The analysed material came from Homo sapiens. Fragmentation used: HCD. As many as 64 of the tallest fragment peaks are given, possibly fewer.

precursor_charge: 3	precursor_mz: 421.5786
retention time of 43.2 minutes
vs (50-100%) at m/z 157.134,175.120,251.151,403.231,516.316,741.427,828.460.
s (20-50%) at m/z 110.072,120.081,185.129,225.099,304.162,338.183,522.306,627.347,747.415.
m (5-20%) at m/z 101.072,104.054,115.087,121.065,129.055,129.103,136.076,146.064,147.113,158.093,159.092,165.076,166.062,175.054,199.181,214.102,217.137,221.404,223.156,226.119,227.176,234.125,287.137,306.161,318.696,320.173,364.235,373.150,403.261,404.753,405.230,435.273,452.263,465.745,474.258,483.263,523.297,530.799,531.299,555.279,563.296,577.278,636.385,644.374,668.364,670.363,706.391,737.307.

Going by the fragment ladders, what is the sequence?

At charge 3+, a precursor m/z of 421.5786 gives a neutral mass of 1261.714 Da.

Reading from the C-terminal end, the y series starts at water plus a proton (19.018):
y1 175.120: +156.102 = R
y2 304.162: +129.042 = E
y3 403.231: +99.069 = V
y4 516.316: +113.085 = L/I
y5 644.374: +128.058 = Q
y6 741.427: +97.053 = P
y7 828.460: +87.033 = S
MH+ minus the last y ion: 434.26 = an unresolved gap

b ions read from the N-terminal end; the starting point is a proton (1.007):
b2 185.129: +184.122 = a gap that may be A + L/I (this step gives no order)
b4 435.273: +250.144 = a gap that may be H + L/I (this step gives no order)
b5 522.306: +87.033 = S
b7 747.415: +225.109 = a gap that may be P + Q (this step gives no order)

The steps fix <184.122><250.144>SPQLVER, where a mass stands for residues that they leave open. L is written for L/I.

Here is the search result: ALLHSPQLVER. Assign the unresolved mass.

The gap of 184.122 is AL, calculated 184.121.
The gap of 250.144 is LH, calculated 250.143.
Whole peptide: calculated 1261.714 Da, measured 1261.714.

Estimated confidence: 0.99
Ion assignments: 101.072 imm. Q | 110.072 imm. H | 157.134 a2 | 158.093 y1-NH3 | 175.120 y1 | 185.129 b2 | 199.181 int(LL-CO) | 223.156 int(LH-CO) | 225.099 int(HS) | 226.119 int(PQ) | 227.176 int(LL) | 251.151 int(LH) | 287.137 y2-NH3 | 304.162 y2 | 320.173 int(LHS-H2O) | 338.183 int(LHS) | 364.235 int(LLH) | 403.231 y3 | 435.273 b4 | 474.258 y8-H2O 2+ | 483.263 y8 2+ | 516.316 y4 | 522.306 b5 | 530.799 y9-H2O 2+ | 531.299 y9-H2O 2+ isotope | 627.347 y5-NH3 | 644.374 y5 | 741.427 y6 | 747.415 b7 | 828.460 y7